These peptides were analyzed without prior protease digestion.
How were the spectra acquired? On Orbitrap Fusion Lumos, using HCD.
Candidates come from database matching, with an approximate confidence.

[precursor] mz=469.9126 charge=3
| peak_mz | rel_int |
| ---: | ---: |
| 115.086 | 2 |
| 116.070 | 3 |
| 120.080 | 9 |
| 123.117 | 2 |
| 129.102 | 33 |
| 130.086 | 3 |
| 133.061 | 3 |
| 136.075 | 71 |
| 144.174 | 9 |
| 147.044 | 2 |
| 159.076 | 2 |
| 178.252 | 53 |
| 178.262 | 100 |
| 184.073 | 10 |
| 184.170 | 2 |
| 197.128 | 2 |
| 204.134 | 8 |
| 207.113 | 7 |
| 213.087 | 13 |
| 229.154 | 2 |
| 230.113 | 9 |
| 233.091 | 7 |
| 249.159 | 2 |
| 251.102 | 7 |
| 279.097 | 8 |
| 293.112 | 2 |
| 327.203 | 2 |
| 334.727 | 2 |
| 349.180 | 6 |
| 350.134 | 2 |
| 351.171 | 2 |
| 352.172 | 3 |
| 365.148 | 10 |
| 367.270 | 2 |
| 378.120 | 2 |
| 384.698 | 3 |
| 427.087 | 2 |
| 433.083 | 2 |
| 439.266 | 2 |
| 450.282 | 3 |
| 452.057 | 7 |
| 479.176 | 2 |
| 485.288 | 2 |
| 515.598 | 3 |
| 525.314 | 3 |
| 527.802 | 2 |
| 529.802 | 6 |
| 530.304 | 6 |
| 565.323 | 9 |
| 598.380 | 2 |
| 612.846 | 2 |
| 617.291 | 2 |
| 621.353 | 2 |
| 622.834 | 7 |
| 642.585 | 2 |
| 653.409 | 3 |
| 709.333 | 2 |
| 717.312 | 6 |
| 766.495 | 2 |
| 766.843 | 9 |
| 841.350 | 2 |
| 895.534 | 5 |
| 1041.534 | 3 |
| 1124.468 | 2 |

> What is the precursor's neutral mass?
From (m/z − 1.00728) × 3 we get 1406.716 Da.

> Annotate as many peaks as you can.
204.13 [y2]; 525.31 [y5]; 653.41 [y6]; 766.50 [y7]; 895.53 [y8]; 529.80 [y9++]; 565.32 [y10++]; 622.83 [y11++]; 279.10 [b2]; 350.13 [b3]; 439.27 [y8-H2O++]; 251.10 [a2]; 450.28 [internal LKHA]; 479.18 [internal DAYE]; 136.08 [immonium Y]; 530.30 [y9++ M+1]

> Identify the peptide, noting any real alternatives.
#1 YDAYELKHALKG [99%]

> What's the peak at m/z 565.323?
m/z: 565.323 | Ion: y10++ | Description: the last 10 residues (AYELKHALKG), charge 2+

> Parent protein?
Annexin A5 (ANXA5, P08758), residues 91 to 102.

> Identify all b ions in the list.
b2 and b3.

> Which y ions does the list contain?
y2, y5, y6, y7, y8, y9, y10 and y11.